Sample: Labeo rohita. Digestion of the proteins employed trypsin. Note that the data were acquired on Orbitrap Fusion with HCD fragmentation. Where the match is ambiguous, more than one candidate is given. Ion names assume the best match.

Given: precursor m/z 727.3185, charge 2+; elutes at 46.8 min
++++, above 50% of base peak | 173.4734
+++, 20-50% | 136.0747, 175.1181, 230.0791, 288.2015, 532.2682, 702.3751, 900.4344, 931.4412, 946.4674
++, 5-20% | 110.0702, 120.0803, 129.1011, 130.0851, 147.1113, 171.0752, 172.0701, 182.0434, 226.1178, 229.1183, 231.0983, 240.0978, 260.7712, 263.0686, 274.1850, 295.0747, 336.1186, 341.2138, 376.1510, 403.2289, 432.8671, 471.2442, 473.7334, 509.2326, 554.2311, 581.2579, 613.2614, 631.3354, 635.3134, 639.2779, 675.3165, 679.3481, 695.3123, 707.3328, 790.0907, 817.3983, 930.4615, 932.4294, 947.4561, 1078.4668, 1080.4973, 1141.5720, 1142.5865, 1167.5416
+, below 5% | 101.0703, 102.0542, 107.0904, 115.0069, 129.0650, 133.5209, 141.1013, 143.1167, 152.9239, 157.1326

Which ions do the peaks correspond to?
- 102.0542: immonium E
- 175.1181: y1
- 229.1183: b2
- 288.2015: y2
- 376.1510: b3
- 403.2289: y3
- 532.2682: y4
- 581.2579: y10-CH4SO^2
- 613.2614: y10^2
- 631.3354: y5
- 695.3123: precursor-CH4SO^2
- 702.3751: y6
- 817.3983: y7
- 931.4412: y8
- 1078.4668: y9

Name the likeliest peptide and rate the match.
1. IDM(ox)M(ox)NDAVEDLR 99%

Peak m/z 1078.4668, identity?
The peak at m/z 1078.4668 is y9: the last 9 residues (MNDAVEDLR), charge 1+.

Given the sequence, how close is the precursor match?
The theoretical m/z is 727.3185, which gives an error of 0.0 ppm.